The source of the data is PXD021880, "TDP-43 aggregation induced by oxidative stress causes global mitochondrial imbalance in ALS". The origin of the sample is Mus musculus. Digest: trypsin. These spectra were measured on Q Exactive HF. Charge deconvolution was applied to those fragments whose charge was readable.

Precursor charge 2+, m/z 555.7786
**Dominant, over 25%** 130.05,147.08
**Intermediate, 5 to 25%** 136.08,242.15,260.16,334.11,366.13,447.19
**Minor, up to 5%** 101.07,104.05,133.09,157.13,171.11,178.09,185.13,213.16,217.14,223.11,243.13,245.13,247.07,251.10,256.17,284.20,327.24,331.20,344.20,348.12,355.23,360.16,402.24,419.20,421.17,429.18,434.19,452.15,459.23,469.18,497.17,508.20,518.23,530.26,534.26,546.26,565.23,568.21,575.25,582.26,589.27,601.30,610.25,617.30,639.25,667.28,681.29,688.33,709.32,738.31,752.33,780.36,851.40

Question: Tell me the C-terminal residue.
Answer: Q, glutamine.

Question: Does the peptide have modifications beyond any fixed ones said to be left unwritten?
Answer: No, nothing to report.

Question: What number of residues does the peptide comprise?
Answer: It contains 10 residues.

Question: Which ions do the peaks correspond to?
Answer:
mz,ion
101.07,Imm-Q
104.05,Imm-M
130.05,y1-NH3
136.08,Imm-Y
147.08,y1
157.13,AI-CO internal
171.11,VA internal
185.13,AI internal
213.16,IV internal
217.14,MI-CO internal
223.11,a2
242.15,y2-H2O
243.13,y2-NH3
245.13,MI internal
247.07,DM internal
251.10,b2
256.17,AAI internal
260.16,y2
284.20,IVA internal
331.20,y3
334.11,SDM internal
344.20,MIV internal
348.12,b3-H2O
355.23,IVAA internal
360.16,DMI internal
366.13,b3
402.24,y4
447.19,SDMI internal
459.23,DMIV internal
469.18,a4
497.17,b4
582.26,a5
610.25,b5
709.32,b6
780.36,b7
851.40,b8

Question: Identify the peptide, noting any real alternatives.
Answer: YSDMIVAAIQ - very high

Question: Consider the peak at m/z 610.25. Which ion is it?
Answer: m/z 610.25, ion b5, the first 5 residues (YSDMI), charge 1+.

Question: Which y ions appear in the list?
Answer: y1, y2, y3 and y4.

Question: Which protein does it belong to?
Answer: Histone H1.0 (H1-0, P10922), residues 28 to 37; number of other genes with the same peptide: 1.

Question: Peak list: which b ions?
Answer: b2, b3, b4, b5, b6, b7 and b8.